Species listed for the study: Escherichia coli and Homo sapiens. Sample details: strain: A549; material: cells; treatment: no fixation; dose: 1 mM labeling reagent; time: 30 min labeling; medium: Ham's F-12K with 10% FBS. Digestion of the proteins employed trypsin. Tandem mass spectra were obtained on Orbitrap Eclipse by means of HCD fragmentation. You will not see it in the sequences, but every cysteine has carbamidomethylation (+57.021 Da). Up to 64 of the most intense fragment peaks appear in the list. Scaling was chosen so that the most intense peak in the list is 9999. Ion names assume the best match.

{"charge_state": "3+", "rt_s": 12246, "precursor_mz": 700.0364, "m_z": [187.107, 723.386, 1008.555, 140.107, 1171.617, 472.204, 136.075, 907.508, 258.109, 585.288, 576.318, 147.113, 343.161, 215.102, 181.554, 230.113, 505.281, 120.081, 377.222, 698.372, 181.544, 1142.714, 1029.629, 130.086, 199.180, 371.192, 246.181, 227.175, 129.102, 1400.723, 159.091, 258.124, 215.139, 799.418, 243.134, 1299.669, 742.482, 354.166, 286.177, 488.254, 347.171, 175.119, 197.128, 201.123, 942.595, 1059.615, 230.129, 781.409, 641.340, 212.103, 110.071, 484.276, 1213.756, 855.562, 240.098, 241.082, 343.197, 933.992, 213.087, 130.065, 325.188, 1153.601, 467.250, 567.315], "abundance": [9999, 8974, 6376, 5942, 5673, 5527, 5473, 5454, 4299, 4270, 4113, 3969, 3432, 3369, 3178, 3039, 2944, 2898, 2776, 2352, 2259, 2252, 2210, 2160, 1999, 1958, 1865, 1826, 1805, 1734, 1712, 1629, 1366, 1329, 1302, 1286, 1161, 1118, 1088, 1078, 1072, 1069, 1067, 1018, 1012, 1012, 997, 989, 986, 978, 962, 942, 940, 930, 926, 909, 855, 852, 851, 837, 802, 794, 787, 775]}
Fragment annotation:
147.113,y1
246.181,y2
377.222,y3
505.281,y4
576.318,y5
723.386,y6
907.508,y7
1008.555,y8
1171.617,y9
1299.669,y10
1400.723,y11
215.102,b2
343.161,b3
472.204,b4
585.288,b5
698.372,b6
799.418,b7
129.102,y1-H2O
130.086,y1-NH3
488.254,y4-NH3
1153.601,y9-H2O
641.340,y10-H2O 2+
933.992,y15-NH3 2+
781.409,b7-H2O
187.107,a2
197.128,int(LT-H2O)
199.180,int(LL-CO)
212.103,int(TQ-H2O)
215.139,int(LT)
227.175,int(LL)
230.113,int(TQ)
240.098,int(QE-H2O)
243.134,int(EL)
258.109,int(QE)
286.177,int(TK(prop))
325.188,int(LTQ-H2O)
343.197,int(LTQ)
347.171,int(FAQ)
371.192,int(QEL)
484.276,int(QELL)
120.081,imm. F
136.075,imm. Y
Plausible peptides:
* DVQELLTQYTK(prop)FAQMVK	probable, 90%
Modifications: propionylation on K11 | Formula: C95H152N22O29S | Mass error: +2.7 ppm | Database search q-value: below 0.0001 | Order not shown by the fragments: D1-V2